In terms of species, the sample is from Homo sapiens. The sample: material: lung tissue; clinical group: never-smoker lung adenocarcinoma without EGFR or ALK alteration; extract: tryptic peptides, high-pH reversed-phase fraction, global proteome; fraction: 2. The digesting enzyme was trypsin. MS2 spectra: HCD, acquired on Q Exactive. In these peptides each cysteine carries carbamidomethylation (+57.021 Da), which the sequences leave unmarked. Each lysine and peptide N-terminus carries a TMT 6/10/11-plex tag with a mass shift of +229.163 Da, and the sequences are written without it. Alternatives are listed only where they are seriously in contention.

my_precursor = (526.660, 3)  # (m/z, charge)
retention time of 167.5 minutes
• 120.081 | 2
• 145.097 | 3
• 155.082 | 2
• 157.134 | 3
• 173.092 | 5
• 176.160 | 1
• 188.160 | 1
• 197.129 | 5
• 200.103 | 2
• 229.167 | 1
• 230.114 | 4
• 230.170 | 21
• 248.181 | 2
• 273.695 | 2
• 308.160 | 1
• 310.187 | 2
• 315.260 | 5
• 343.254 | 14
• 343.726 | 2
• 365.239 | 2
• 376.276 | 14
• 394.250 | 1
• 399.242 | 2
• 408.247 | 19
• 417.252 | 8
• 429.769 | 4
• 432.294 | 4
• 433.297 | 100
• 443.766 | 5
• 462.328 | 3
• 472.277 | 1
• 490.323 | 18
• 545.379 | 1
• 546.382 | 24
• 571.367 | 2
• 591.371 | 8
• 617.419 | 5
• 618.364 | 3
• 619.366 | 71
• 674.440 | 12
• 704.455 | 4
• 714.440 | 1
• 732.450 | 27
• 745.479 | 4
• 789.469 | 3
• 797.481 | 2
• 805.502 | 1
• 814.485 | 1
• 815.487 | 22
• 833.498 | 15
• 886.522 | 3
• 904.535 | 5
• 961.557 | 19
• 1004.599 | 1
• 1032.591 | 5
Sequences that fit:
1. LFEITAGALGK	0.99
Molecular formula: C68[13C]8H126N14[15N]2O19
Share of listed intensity explained: 86%
From protein: Charged multivesicular body protein 3 (CHMP3, Q9Y3E7)
Location: 169-179
Protein's organism: Homo sapiens
Specificity: one end was not made by the enzyme
Residues the ladder does not order: none
Peak labels:
y1: 376.276
y2: 433.297
y3: 546.382
y3^2: 273.695
y4: 617.419
y5: 674.440
y6: 745.479
y10^2: 618.364
b1: 343.254
b2: 490.323
b3: 619.366
b4: 732.450
b5: 833.498
b6: 904.535
b7: 961.557
b8: 1032.591
b4-H2O: 714.440
b5-H2O: 815.487
b6-H2O: 886.522
a1: 315.260
a2: 462.328
a3: 591.371
a4: 704.455
a5: 805.502
a8: 1004.599
int. TA-CO: 145.097
int. TA-H2O: 155.082
int. TA: 173.092
int. AGA: 200.103
int. TAG: 230.114
F immonium: 120.081
tag ion: 230.170